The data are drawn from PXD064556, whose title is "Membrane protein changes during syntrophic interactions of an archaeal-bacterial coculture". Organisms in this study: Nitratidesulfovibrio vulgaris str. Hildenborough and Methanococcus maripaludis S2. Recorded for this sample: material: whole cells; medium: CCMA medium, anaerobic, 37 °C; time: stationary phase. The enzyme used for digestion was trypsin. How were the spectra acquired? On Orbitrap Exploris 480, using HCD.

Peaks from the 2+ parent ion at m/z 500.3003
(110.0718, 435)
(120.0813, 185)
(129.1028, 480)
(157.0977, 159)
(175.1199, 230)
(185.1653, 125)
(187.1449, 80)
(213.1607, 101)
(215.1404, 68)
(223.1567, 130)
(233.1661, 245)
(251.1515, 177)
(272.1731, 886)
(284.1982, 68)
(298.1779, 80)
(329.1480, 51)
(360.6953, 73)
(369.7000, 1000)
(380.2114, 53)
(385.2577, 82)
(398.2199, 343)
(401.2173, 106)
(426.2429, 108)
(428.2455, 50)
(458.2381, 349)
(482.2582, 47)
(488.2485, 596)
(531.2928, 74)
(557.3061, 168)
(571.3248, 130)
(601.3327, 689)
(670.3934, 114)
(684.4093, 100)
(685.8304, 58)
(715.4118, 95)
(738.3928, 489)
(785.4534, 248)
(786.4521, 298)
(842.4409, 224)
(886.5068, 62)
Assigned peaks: 458.2381 (y(4)), 785.4534 (y(7)), 175.1199 (y(1)), 571.3248 (y(5)), 684.4093 (y(6)), 298.1779 (b(3)-H2O), 187.1449 (a(2)), 215.1404 (b(2)), 886.5068 (y(8))
Top hit: LTTLIPGER
ID confidence: 0.90
Mods: none; Monoisotopic mass: 998.5760 Da; Intensity explained: 15%; Cleavages seen: 6 of 8; Residues whose order the peaks leave open: P6-E8
Probable co-eluting peptide: GVGDLGLDPR (2+), giving 157.0977 (b(2)), 272.1731 (y(2)), 329.1480 (b(4)), 557.3061 (y(5)), 670.3934 (y(6)), 842.4409 (y(8))